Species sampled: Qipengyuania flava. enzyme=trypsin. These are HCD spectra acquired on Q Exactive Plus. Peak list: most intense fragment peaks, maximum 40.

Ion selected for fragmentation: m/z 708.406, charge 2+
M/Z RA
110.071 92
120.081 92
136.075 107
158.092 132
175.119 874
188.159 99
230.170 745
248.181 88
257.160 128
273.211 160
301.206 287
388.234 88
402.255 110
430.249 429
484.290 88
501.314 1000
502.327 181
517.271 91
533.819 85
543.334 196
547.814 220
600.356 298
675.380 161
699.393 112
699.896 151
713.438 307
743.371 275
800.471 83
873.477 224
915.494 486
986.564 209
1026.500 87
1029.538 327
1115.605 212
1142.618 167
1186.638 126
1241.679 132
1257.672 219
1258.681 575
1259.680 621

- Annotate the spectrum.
  175.119: y1, 501.314: y4, 873.477: y8, 986.564: y9, 1115.605: y10, 301.206: b1, 430.249: b2, 543.334: b3, 600.356: b4, 713.438: b5, 800.471: b6, 915.494: b7, 1029.538: b8, 1142.618: b9, 1241.679: b10, 158.092: y1-NH3, 257.160: y2-NH3, 484.290: y4-NH3, 273.211: a1, 402.255: a2, 699.393: precursor-H2O²⁺, 699.896: precursor-NH3²⁺, 230.170: intact tag

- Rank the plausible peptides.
  [+229.1629]-AELGISDNLVR
Confidence in the match: secure

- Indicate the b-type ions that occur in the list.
  b1, b2, b3, b4, b5, b6, b7, b8, b9 and b10.

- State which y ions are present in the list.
  y1, y4, y8, y9 and y10.